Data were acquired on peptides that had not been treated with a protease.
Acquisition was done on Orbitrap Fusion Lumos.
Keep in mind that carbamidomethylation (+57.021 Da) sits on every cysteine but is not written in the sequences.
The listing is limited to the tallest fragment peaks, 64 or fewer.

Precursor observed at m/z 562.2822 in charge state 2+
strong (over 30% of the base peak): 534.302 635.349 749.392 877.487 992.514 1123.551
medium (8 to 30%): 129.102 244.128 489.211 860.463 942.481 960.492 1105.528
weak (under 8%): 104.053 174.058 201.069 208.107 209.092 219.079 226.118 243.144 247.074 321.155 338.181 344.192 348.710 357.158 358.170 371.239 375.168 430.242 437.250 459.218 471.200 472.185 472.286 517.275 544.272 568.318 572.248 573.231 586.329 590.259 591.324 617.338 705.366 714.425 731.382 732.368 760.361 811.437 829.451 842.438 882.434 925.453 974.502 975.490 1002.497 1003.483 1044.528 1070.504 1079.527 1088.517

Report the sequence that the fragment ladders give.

With a charge of 2+, the precursor at m/z 562.2822 amounts to 1122.550 Da as a neutral molecule.

Beginning at water plus a proton (19.018), read the y ions from the C-terminus:
y2 338.181: +319.163 = perhaps R + Y (order unknown)
y3 437.250: +99.069 = V
y4 534.302: +97.052 = P
y5 635.349: +101.047 = T
y6 749.392: +114.043 = N
y7 877.487: +128.095 = K
y8 992.514: +115.027 = D
Last y ion to MH+: 131.04 = M

The b series goes from the N-terminus, and its starting value is a proton (1.007):
b2 247.074: +246.067 = perhaps D + M (order unknown)
b3 375.168: +128.094 = K
b4 489.211: +114.043 = N
b5 590.259: +101.048 = T
b? 942.481: +352.222 = an unread stretch
Subtract the last b ion from the whole peptide (MH+, less water): 163.07 = Y

Given the precursor mass, the b ion at 942.481 and the y ion at 338.181 break bonds that are 156.10 apart: R

Match = MDKNTPVRY, mass (calc.) = 1122.549 Da.

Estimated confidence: 99%
Labelled peaks: 104.053 (M immonium), 219.079 (a2), 243.144 (KN internal), 244.128 (DK internal), 247.074 (b2), 321.155 (y2-NH3), 338.181 (y2), 344.192 (KNT internal), 357.158 (b3-H2O), 358.170 (DKN internal), 375.168 (b3), 430.242 (y7-H2O²⁺), 437.250 (y3), 459.218 (DKNT internal), 471.200 (b4-H2O), 472.185 (b4-NH3), 489.211 (b4), 517.275 (y4-NH3), 534.302 (y4), 572.248 (b5-H2O), 573.231 (b5-NH3), 590.259 (b5), 617.338 (y5-H2O), 635.349 (y5), 731.382 (y6-H2O), 732.368 (y6-NH3), 749.392 (y6), 860.463 (y7-NH3), 877.487 (y7), 925.453 (b8-NH3), 942.481 (b8), 974.502 (y8-H2O), 975.490 (y8-NH3), 992.514 (y8), 1123.551 (parent)